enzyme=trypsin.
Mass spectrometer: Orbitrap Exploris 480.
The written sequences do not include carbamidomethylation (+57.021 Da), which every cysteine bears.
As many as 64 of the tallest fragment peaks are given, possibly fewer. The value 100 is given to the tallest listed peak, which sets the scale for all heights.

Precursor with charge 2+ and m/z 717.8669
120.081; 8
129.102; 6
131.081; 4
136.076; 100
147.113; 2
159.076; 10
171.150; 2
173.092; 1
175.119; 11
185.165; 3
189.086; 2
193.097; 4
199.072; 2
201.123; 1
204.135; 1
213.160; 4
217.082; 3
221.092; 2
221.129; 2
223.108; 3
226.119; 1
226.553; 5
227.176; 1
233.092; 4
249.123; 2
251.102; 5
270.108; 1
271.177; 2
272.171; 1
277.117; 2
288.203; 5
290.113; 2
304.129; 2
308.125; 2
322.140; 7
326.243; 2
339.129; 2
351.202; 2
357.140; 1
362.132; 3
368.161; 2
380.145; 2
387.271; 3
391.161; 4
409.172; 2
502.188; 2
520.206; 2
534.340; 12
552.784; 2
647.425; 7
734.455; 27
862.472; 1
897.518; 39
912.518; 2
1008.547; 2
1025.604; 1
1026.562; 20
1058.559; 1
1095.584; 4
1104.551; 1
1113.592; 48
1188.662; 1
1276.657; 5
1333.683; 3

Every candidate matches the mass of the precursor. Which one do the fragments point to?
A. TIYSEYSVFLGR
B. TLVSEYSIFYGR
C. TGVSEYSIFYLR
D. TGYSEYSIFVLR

Which one? D, TGYSEYSIFVLR. Matching b and y ions: 2 for A, 2 for B, 5 for C and 14 for D.

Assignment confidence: 0.99
Assigned peaks: 175.119 is y1 | 288.203 is y2 | 387.271 is y3 | 534.340 is y4 | 647.425 is y5 | 734.455 is y6 | 897.518 is y7 | 1026.562 is y8 | 1113.592 is y9 | 1276.657 is y10 | 1333.683 is y11 | 159.076 is b2 | 322.140 is b3 | 409.172 is b4 | 271.177 is y2-NH3 | 1008.547 is y8-H2O | 1095.584 is y9-H2O | 304.129 is b3-H2O | 391.161 is b4-H2O | 520.206 is b5-H2O | 131.081 is a2 | 185.165 is int VL-CO | 189.086 is int SE-CO | 193.097 is int GY-CO | 199.072 is int SE-H2O | 201.123 is int SI | 213.160 is int VL | 217.082 is int SE | 221.092 is int GY | 223.108 is int YS-CO | 233.092 is int YS-H2O | 251.102 is int YS | 290.113 is int GYS-H2O | 308.125 is int GYS | 362.132 is int YSE-H2O | 380.145 is int YSE | 120.081 is imm. F | 136.076 is imm. Y